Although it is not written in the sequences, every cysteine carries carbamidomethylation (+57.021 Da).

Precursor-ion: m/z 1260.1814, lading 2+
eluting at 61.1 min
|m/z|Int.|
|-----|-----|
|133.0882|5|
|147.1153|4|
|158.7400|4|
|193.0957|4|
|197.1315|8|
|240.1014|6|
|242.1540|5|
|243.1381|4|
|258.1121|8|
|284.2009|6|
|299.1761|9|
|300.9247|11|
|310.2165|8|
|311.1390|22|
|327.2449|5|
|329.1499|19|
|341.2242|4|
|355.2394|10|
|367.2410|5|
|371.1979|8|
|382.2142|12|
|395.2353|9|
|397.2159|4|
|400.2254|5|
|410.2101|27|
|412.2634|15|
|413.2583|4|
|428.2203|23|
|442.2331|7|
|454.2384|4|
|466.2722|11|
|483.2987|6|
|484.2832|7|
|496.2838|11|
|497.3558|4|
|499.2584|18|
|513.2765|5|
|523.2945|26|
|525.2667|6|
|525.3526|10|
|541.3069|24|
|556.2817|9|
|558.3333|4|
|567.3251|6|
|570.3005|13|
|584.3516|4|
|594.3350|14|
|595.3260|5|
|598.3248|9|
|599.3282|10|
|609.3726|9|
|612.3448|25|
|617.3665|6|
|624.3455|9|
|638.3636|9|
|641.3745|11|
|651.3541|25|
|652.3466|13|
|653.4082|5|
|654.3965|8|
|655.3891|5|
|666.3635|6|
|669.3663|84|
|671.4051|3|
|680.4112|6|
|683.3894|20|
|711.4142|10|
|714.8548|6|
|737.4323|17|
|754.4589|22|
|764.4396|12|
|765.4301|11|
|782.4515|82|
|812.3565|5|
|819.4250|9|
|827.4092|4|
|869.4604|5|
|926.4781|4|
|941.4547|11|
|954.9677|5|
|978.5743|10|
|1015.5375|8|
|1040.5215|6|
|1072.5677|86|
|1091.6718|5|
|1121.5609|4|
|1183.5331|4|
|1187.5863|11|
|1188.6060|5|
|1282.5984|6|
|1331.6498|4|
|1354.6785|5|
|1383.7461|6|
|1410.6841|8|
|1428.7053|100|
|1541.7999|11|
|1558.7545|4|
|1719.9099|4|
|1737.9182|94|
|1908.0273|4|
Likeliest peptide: EQAVLAGIPVIPGSN(deam)GPVSDLEEVK 0.99
Precursor error: +12.5 ppm | Matched intensity: 70% | Bond coverage: 16 of 24 | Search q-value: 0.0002
Matched peaks: 147.1153 y1 | 197.1315 int. PV | 240.1014 b2-H2O | 242.1540 int. LAG | 243.1381 int. LE | 258.1121 b2 | 284.2009 int. AVL | 299.1761 int. QAV | 310.2165 int. IPV | 311.1390 b3-H2O | 329.1499 b3 | 341.2242 int. VLAG | 355.2394 int. AVLA | 367.2410 int. GIPV | 400.2254 a4 | 410.2101 b4-H2O | 412.2634 int. QAVL | 428.2203 b4 | 523.2945 b5-H2O | 541.3069 b5 | 584.3516 a6 | 594.3350 b6-H2O | 612.3448 b6 | 617.3665 y5 | 641.3745 a7 | 651.3541 b7-H2O | 652.3466 b7-NH3 | 669.3663 b7 | 714.8548 y14 2+ | 754.4589 a8 | 764.4396 b8-H2O | 765.4301 b8-NH3 | 782.4515 b8 | 819.4250 y7 | 869.4604 y17 2+ | 978.5743 b10 | 1015.5375 y9 | 1072.5677 y10 | 1091.6718 b11 | 1187.5863 y11 | 1331.6498 y13 | 1410.6841 y14-H2O | 1428.7053 y14 | 1541.7999 y15 | 1719.9099 y17-H2O | 1737.9182 y17 | 1908.0273 y19

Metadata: Experimental condition: material: bacterial cells; medium: meat simulation medium; time: exponential growth phase. The digestion used trypsin. Tandem mass spectra were obtained on Q Exactive HF-X by means of HCD fragmentation.